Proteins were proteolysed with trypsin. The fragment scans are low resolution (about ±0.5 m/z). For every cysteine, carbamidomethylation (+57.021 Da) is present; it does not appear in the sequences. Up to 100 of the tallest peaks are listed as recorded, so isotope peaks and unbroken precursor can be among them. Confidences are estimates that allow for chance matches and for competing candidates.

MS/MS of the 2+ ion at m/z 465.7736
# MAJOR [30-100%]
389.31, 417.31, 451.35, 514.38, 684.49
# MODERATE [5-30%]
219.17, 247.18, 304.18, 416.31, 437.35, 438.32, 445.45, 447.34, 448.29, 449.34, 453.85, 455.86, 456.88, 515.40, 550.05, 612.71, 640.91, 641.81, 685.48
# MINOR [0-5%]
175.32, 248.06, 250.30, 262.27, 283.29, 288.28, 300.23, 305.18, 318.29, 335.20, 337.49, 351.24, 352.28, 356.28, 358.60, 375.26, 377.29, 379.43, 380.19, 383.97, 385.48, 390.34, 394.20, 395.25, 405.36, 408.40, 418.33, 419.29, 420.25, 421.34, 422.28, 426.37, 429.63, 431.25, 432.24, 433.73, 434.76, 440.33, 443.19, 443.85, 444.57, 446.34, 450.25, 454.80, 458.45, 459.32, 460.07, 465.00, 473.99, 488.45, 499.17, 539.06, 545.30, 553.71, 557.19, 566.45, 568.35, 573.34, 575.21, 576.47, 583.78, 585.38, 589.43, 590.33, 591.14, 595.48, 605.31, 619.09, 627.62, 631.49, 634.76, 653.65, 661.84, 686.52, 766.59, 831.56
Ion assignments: y4 514.38, y6 684.49, y3 or b4 417.31, a4 389.31, a2 219.17, precursor-H2O++ 456.88, b2 247.18, y4 13C 515.40, y6 13C 685.48, b3 304.18, y2 288.28, y7 831.56
Leading candidate: VFGLPELR
Certainty: confident
Modifications: none
Chemical formula: C44H71N11O11
Calculated mass: 929.5335 Da
Precursor mass error: -0.9 ppm
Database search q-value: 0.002
Stretches of unproven order: P5-E6, L7-R8